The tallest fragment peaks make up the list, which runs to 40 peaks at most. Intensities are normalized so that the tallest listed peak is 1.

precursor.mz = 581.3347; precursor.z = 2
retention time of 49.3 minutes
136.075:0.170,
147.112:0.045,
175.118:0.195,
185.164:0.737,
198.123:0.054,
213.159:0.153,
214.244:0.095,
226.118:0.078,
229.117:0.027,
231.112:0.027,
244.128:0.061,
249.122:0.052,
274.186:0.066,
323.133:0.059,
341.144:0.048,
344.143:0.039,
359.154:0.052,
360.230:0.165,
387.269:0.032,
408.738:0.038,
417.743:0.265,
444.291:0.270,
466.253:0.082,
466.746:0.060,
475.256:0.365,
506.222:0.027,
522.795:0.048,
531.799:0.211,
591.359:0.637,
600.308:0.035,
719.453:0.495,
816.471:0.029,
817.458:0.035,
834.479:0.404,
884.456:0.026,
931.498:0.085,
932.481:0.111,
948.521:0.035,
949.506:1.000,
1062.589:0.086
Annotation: 175.118 y1, 185.164 a2, 213.159 b2, 229.117 internal LN[Deamidated], 244.128 internal DK, 274.186 y2, 344.143 internal LN[Deamidated]D, 359.154 internal N[Deamidated]DK, 360.230 y6^2+, 387.269 y3, 408.738 y7-H2O^2+, 417.743 y7^2+, 444.291 y4, 466.253 y8-H2O^2+, 466.746 y8-NH3^2+, 475.256 y8^2+, 506.222 internal N[Deamidated]DKF, 522.795 y9-H2O^2+, 531.799 y9^2+, 591.359 y5, 719.453 y6, 816.471 y7-H2O, 817.458 y7-NH3, 834.479 y7, 931.498 y8-H2O, 932.481 y8-NH3, 949.506 y8, 1062.589 y9
Likeliest peptide: VLN[Deamidated]DKFGIVR (confidence 99%)
Modifications: deamidation on N3
Monoisotopic mass: 1160.6554 Da
Precursor error: -0.4 ppm
Residues the ladder does not order: none

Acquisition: Ancient dental calculus from individuals at archaeological sites in the Eastern Eurasian steppe was analysed by shotgun proteomics to detect dietary milk proteins. The aim was to date the onset of ruminant and horse dairying across about 5000 years. Conditions of this sample: organism: Homo sapiens (ancient); material: dental calculus; extract: demineralized, SP3 protein extraction. The sample was digested using trypsin. What were the spectra measured on? Q Exactive.